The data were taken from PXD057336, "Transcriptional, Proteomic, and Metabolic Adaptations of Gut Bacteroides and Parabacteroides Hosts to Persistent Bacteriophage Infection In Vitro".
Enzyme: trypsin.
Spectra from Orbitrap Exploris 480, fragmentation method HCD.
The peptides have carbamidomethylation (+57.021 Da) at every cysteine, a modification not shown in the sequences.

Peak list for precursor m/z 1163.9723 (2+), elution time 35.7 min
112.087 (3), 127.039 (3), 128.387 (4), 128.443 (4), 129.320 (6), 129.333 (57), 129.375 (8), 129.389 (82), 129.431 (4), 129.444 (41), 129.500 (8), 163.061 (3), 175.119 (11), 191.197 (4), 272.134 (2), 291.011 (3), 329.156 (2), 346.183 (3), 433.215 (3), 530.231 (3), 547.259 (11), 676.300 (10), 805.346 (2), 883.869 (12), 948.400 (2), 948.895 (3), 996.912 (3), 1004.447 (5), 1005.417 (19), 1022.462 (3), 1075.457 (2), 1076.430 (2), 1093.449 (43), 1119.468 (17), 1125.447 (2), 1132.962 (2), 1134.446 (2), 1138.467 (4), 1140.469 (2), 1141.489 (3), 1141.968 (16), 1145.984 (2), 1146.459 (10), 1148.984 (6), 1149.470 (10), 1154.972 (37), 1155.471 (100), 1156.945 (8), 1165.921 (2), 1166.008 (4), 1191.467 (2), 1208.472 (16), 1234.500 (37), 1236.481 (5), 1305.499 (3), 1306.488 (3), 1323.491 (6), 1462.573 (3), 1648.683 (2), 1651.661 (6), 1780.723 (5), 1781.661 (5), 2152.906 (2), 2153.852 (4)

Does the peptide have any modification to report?
No reportable modification.

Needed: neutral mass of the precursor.
Evaluating 2 × (m/z − 1.00728) gives 2325.930 Da.

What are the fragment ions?
ion	m/z
y(1) +R	175.12
y(3) +GN	346.18
y(4) +S	433.22
y(5) +N	547.26
y(6) +E	676.30
y(7) +E	805.35
y(10) +SSN	1093.45
y(11) +D	1208.47
y(12) +D	1323.49
y(15)(2+) +TWR	883.87
y(16)(2+) +E	948.40
y(17)(2+) +N	1005.42
b(8)	1004.45
b(9) +D	1119.47
b(10) +D	1234.50
b(14)	1651.66
y(2)-17	272.13
y(3)-17	329.16
y(5)-17	530.23
y(10)-18	1075.46
y(10)-17	1076.43
y(11)-17	1191.47
y(12)-18	1305.50
y(12)-17	1306.49
y(13)-17	1462.57
y(14)-17	1648.68
y(17)-17(2+)	996.91
p-18(2+)	1154.97
p-17(2+)	1155.47
immonium R-17	112.09
y(16)(2+)+i	948.90

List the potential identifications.
STENETWRDDSSNEENSGNR - 0.99

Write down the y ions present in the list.
y1, y3, y4, y5, y6, y7, y10, y11, y12, y15, y16 and y17.

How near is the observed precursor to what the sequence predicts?
m/z (calc) = 1163.9738; error = -1.3 ppm.

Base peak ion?
The m/z 1155.471 peak is p-17(2+), meaning the whole peptide after loss of ammonia.

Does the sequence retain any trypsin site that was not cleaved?
The enzyme failed to cut after R8, giving a count of 1.